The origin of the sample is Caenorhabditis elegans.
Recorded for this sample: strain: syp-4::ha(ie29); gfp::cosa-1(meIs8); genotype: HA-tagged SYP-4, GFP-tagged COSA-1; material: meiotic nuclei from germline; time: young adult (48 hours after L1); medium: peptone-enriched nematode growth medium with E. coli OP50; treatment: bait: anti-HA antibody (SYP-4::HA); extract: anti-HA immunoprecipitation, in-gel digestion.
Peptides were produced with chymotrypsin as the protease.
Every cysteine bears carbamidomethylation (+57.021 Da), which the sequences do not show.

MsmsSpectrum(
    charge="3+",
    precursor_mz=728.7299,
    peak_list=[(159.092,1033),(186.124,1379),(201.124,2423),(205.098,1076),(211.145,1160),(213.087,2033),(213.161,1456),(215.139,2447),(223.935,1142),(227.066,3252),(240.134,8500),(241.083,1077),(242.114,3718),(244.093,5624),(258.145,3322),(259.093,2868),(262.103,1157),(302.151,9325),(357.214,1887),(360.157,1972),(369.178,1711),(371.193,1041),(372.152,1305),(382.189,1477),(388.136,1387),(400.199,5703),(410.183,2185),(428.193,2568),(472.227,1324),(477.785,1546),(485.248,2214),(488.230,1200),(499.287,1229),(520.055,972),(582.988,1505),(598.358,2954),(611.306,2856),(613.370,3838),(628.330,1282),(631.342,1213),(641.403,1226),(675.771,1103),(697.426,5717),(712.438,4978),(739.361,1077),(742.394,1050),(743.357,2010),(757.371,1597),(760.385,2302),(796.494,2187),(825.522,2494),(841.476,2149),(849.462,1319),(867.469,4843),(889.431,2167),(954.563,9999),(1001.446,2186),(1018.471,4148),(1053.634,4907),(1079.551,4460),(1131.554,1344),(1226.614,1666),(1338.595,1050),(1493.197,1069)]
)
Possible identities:
  ASVVGKAVLEVIEEEKLQEN - near certain, 99%
Mods: none; Theoretical neutral mass: 2183.1685 Da; Explained intensity: 47%; Backbone bonds with an ion: 13 of 19; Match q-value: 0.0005
Labelled peaks:
mz,ion
262.103,y2
631.342,y5
760.385,y6
889.431,y7
1018.471,y8
1131.554,y9
258.145,b3
357.214,b4
613.370,b7
712.438,b8
825.522,b9
954.563,b10
477.785,b10²⁺
1053.634,b11
841.476,b16²⁺
244.093,y2-H2O
372.152,y3-H2O
743.357,y6-NH3
1001.446,y8-NH3
240.134,b3-H2O
186.124,int. GK
213.161,int. VL
241.083,int. EE-H2O
259.093,int. EE
371.193,int. LQE
388.136,int. EEE
499.287,int. EKLQ